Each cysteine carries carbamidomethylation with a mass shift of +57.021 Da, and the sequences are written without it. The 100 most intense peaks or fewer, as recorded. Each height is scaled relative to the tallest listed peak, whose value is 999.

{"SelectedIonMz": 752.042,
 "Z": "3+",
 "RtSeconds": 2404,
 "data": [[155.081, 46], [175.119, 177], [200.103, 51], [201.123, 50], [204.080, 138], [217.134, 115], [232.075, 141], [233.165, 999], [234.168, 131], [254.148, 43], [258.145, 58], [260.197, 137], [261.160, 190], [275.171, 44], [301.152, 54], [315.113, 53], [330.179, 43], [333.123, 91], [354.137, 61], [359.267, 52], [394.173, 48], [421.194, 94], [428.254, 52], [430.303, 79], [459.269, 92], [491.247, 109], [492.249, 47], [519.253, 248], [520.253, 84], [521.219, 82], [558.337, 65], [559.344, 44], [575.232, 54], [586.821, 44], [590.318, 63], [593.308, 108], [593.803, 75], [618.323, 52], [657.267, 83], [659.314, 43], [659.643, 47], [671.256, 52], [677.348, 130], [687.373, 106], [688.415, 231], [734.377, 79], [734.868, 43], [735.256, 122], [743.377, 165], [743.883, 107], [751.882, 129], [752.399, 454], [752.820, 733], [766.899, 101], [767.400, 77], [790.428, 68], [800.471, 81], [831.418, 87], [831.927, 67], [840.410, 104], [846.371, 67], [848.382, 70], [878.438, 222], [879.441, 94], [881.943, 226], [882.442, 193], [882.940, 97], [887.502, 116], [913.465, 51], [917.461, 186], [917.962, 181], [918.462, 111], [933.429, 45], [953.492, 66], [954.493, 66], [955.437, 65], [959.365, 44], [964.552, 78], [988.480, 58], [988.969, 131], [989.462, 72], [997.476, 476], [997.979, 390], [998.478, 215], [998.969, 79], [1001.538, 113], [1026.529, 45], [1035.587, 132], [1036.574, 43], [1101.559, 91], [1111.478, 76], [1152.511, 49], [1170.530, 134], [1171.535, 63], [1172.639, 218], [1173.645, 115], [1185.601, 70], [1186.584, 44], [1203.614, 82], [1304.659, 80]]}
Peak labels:
260.197,y2 +LK
359.267,y3 +V
430.303,y4 +A
964.552,y8
1035.587,y9 +A
1172.639,y10 +H
586.821,y10++
766.899,y13++ +CTV
831.418,y14++ +E
881.943,y15++ +T
917.461,y16++ +A
997.476,y17++ +C
261.160,b2 +FI
421.194,b3 +C
848.382,b14++
988.480,y17-H2O++
233.165,a2
315.113,internal CAT-H2O
333.123,internal CAT
428.254,internal KEAV
234.168,a2 M+1
767.400,y13++ M+1
831.927,y14++ M+1
882.442,y15++ M+1
882.940,y15++ M+2
917.962,y16++ M+1
918.462,y16++ M+2
997.979,y17++ M+1
998.478,y17++ M+2
1173.645,y10 M+1
Best hit: FICATECTVHANYKEAVLK
Match confidence: secure
Theoretical neutral mass: 2253.0922 Da | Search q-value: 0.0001 | Measured neutral mass: 2253.104 Da

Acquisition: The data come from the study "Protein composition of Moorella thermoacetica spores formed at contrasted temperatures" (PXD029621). Organism of origin: Moorella thermoacetica ATCC 39073. Experimental condition: strain: ATCC 39073; material: spores; treatment: sporulation at 55 °C; medium: meat liver agar; extract: total spore protein extract. Peptides were generated by digestion with trypsin. Mass spectrometer Exactive Plus, fragmentation HCD.